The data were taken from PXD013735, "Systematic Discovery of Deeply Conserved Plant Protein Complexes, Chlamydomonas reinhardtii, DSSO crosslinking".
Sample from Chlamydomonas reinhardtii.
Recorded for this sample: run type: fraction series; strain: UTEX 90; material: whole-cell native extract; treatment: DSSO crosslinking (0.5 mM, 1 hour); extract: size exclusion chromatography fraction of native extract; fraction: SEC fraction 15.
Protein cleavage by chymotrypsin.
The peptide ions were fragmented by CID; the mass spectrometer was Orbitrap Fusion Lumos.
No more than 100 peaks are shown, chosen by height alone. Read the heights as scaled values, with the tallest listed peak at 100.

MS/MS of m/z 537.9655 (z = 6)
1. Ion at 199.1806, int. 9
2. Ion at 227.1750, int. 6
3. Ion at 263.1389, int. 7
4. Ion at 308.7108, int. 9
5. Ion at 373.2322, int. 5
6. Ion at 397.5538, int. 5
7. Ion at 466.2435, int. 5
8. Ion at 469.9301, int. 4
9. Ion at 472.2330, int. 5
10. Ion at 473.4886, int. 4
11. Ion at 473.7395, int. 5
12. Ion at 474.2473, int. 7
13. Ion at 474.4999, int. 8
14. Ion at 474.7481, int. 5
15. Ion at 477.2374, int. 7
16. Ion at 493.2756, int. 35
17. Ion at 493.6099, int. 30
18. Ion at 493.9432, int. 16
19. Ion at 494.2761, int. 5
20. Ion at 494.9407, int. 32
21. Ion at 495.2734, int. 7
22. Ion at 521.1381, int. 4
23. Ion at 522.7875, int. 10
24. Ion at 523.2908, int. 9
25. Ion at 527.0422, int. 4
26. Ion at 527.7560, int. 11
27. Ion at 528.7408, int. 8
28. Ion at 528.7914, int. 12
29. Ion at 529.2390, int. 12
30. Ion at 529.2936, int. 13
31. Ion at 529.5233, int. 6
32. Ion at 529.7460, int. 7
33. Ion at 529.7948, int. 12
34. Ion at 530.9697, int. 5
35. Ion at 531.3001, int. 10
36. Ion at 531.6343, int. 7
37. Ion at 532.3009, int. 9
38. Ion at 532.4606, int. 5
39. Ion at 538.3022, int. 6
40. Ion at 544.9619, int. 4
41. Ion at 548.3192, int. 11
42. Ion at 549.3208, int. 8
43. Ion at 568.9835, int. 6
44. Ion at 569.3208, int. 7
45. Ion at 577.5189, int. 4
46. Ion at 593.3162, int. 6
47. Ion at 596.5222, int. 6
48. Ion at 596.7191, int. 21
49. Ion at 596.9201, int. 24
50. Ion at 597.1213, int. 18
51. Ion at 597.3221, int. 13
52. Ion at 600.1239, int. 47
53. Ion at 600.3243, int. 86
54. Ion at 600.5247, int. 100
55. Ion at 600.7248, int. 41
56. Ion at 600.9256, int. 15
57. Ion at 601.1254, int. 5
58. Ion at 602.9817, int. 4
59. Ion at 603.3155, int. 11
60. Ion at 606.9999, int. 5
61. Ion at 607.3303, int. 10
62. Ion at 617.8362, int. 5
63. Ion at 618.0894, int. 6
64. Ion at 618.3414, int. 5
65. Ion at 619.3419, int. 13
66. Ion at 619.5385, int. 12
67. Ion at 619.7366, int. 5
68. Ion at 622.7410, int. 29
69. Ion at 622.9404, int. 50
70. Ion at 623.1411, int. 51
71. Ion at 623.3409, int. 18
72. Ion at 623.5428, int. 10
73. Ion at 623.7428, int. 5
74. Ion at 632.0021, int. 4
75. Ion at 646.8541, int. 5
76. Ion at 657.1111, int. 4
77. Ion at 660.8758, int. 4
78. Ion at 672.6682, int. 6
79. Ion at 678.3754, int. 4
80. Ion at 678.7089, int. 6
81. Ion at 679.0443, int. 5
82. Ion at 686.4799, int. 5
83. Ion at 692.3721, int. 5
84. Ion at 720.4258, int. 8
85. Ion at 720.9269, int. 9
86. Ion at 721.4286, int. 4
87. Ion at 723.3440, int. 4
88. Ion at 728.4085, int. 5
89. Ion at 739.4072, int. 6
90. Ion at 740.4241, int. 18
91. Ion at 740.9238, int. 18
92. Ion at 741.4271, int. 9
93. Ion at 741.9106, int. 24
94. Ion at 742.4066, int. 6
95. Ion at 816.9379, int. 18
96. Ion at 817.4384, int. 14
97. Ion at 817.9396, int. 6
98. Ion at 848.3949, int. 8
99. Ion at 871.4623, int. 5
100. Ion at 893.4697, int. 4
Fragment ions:
y5(2+): 308.7108
y6(2+): 373.2322
y13(2+): 739.4072
y13(3+): 493.2756
y14(3+): 530.9697
y15(3+): 568.9835
y16(3+): 606.9999
y18(3+): 678.3754
b2: 227.1750
b11(3+): 397.5538
b15(2+): 816.9379
b15(3+): 544.9619
a2: 199.1806
y13(3+) isotope: 493.6099
y13(3+) 2nd isotope: 493.9432
y13(3+) 3rd isotope: 494.2761
y15(3+) isotope: 569.3208
y16(3+) isotope: 607.3303
y18(3+) isotope: 678.7089
y18(3+) 2nd isotope: 679.0443
b15(2+) isotope: 817.4384
b15(2+) 2nd isotope: 817.9396
Peptide: IIDKEGVVQHATINNLAFGRSVDETKRVL, probability 0.90
Modifications: none | Chemical formula: C141H236N42O44 | Calculated monoisotopic mass: 3221.7521 Da | Matched intensity: 17% | Backbone bonds with an ion: 8 of 28 | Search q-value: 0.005 | Measured neutral mass: 3221.749 Da | Residues the ladder does not order: D3-A11, T12-I13, A17-D23, T25-L29